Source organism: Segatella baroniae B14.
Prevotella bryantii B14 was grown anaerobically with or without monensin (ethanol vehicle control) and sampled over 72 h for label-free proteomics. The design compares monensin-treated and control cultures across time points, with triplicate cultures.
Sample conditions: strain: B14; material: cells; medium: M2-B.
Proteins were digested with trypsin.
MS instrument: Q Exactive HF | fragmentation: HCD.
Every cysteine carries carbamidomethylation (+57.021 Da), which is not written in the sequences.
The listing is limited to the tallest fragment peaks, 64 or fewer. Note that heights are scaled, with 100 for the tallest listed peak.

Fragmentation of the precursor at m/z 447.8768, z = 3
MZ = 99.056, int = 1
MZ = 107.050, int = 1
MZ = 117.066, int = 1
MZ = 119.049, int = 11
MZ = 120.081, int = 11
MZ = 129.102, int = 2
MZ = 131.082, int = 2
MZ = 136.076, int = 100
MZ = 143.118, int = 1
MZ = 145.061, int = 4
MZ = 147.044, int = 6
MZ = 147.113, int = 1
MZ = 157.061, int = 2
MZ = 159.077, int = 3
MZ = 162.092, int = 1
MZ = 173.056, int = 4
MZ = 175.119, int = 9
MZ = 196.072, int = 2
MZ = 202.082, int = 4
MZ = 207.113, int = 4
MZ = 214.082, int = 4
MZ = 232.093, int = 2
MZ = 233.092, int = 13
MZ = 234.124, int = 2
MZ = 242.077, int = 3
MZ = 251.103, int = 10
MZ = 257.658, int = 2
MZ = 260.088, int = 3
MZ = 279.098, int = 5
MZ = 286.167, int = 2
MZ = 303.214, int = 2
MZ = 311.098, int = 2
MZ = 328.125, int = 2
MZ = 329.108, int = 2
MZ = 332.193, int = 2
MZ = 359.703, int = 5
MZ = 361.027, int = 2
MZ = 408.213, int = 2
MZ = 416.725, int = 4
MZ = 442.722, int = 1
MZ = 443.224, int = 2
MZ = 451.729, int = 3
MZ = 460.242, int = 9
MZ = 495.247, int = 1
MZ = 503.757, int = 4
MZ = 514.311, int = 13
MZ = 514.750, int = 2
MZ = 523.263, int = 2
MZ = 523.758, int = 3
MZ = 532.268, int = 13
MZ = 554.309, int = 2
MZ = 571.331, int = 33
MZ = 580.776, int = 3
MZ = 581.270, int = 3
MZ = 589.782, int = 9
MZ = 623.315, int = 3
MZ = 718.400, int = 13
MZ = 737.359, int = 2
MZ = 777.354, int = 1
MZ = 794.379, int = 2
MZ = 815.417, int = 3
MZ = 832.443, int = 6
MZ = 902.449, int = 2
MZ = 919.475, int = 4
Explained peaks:
175.119	y1
303.214	y2
514.311	y4
257.658	y4(2+)
571.331	y5
286.167	y5(2+)
718.400	y6
359.703	y6(2+)
832.443	y7
416.725	y7(2+)
919.475	y8
460.242	y8(2+)
503.757	y9(2+)
532.268	y10(2+)
589.782	y11(2+)
279.098	b2
554.309	y5-NH3
815.417	y7-NH3
408.213	y7-NH3(2+)
902.449	y8-NH3
451.729	y8-NH3(2+)
495.247	y9-NH3(2+)
523.263	y10-H2O(2+)
523.758	y10-NH3(2+)
580.776	y11-H2O(2+)
581.270	y11-NH3(2+)
251.103	a2
117.066	internal GS-CO
145.061	internal GS
173.056	internal DG
202.082	internal SN
214.082	internal GSS-H2O
232.093	internal GSS
242.077	internal DGS-H2O
260.088	internal DGS
120.081	F immonium
136.076	Y immonium
Peptide candidates:
  YDGSSNFGPNKR (prob. 99%)
Chemical formula: C57H84N18O20; Theoretical neutral mass: 1340.6109 Da; Precursor mass error: -1.8 ppm; Share of listed intensity explained: 80%; Bond coverage: 10 of 11; Neutral mass: 1340.609 Da; Residues the ladder does not order: P9-N10